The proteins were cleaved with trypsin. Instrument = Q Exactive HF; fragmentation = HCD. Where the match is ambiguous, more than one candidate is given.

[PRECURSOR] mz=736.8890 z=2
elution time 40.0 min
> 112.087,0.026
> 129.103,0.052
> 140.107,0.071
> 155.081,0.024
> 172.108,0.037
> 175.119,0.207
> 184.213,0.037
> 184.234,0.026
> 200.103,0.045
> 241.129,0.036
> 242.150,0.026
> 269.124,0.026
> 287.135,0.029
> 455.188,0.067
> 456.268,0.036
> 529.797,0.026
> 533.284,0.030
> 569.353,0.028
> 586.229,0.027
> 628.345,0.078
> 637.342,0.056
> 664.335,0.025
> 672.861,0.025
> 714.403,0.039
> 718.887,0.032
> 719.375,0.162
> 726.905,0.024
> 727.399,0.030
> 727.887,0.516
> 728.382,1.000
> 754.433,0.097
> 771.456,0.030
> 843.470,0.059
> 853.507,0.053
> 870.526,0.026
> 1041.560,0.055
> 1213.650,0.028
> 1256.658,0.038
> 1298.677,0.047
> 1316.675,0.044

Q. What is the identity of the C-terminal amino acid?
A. R, arginine.

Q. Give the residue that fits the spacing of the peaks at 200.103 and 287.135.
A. Gap 87.032: serine (S), residue mass 87.032.

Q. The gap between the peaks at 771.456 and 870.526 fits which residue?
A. It works out to 99.070, which fits valine (V) (residue mass 99.068).

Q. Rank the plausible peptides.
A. QASQGMVGQLAARR (confidence 99%)

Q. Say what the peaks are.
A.
ion	m/z
y1+	175.119
y7+	771.456
y8+	870.526
y10++	529.797
y12++	637.342
y13++	672.861
b2+	200.103
b3+	287.135
y4-NH3+	456.268
y5-NH3+	569.353
y7-NH3+	754.433
y8-NH3+	853.507
y10-NH3+	1041.560
y12-NH3+	1256.658
b3-H2O+	269.124
b5-NH3+	455.188
b6-NH3+	586.229
a2+	172.108
p-H2O++	727.887
p-NH3++	728.382
QL internal	242.150
imm. R-NH3	112.087

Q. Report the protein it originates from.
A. RuvB-like 2 (RUVBL2, Q9Y230), residues 41 to 54.

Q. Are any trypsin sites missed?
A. Yes, 1; the enzyme did not cut after R13.

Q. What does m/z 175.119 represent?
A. At m/z 175.119 the ion is y1+, which denotes the last residue (R), charge 1+.